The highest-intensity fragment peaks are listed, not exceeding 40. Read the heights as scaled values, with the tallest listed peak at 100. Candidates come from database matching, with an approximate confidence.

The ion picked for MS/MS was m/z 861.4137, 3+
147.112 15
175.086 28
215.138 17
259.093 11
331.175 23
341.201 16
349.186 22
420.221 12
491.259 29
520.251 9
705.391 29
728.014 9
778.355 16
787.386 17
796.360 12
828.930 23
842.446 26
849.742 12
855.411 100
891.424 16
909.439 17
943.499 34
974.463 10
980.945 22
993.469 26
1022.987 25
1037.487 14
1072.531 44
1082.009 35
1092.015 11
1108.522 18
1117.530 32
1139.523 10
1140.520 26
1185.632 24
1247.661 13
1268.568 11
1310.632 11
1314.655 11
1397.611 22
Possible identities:
1) ELGTHGSNLTEEELETHTIAAW[+15.9949]K (0.90)
PTMs: oxidation on W22 | Molecular formula: C111H172N30O41 | Calculated mass: 2581.2296 Da | Precursor error: -4.0 ppm | Bond coverage: 14 of 22 | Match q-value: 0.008 | Residues whose order the peaks leave open: E1-H5, G6-N8, T10-E11, T18-I19
Labelled peaks: 855.411 = parent-H2O+++, 1072.531 = y_9, 1082.009 = b_20++, 943.499 = y_8, 1117.530 = b_21++, 491.259 = y_4, 705.391 = y_6, 842.446 = y_7, 993.469 = b_10-NH3, 1022.987 = y_18++, 1185.632 = y_10, 331.175 = y_2-H2O, 1397.611 = b_13, 349.186 = y_2, 980.945 = b_18-H2O++, 1108.522 = b_21-H2O++, 909.439 = b_9, 215.138 = a_2, 891.424 = b_9-H2O, 778.355 = b_8-H2O, 147.112 = y_1, 1037.487 = b_19-H2O++, 796.360 = b_8, 420.221 = y_3, 259.093 = int EE, 1314.655 = y_11, 1268.568 = b_12, 1139.523 = b_11, 520.251 = b_5-H2O

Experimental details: organism=Arabidopsis thaliana. Cleaved with trypsin.